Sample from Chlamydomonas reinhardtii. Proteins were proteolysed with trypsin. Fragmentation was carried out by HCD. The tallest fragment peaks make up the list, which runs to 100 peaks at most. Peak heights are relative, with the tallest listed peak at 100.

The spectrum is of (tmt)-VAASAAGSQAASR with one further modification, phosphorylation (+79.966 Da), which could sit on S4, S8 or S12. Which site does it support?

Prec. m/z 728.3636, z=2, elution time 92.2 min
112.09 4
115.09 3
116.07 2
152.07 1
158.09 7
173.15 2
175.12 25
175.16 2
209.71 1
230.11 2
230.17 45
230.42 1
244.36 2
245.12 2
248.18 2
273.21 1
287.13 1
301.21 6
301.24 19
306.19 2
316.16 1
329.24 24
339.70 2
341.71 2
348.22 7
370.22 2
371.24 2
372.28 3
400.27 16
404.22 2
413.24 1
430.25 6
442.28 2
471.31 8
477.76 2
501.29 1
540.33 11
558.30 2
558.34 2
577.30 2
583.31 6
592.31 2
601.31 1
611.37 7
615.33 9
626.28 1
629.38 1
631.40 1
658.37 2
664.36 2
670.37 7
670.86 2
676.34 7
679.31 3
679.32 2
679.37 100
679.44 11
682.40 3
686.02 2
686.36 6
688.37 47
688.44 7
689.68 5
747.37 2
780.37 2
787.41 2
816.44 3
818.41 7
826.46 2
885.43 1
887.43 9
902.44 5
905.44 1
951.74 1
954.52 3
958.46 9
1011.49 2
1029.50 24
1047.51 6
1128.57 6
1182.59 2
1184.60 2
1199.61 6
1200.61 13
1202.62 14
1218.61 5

The assignment to S4 agrees with y7 at 676.34, y8 at 747.37 and y9 at 818.41, while the assignment to S8 does not. The ion evidence from y7 at 676.34, y8 at 747.37 and y9 at 818.41 matches a modified S4 and not a modification on S12. Modified at S4: (tmt)-VAAS(ph)AAGSQAASR.

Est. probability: 99%
Peaks accounted for: 679.37 -> precursor-H3PO4++ | 230.17 -> cleaved tag | 175.12 -> y1 | 1029.50 -> y12-H3PO4 | 329.24 -> b1 | 301.24 -> a1 | 400.27 -> b2 | 540.33 -> b4-H3PO4 | 958.46 -> y11-H3PO4 | 887.43 -> y10-H3PO4 | 471.31 -> b3 | 676.34 -> y7 | 158.09 -> y1-NH3 | 611.37 -> b5-H3PO4 | 818.41 -> y9 | 112.09 -> immonium R-NH3 | 954.52 -> b9-H3PO4 | 372.28 -> a2 | 682.40 -> b6-H3PO4 | 747.37 -> y8 | 404.22 -> y4 | 245.12 -> y2-NH3 | 230.11 -> int. AAS | 826.46 -> b8-H3PO4 | 316.16 -> y3-NH3 | 287.13 -> int. SQA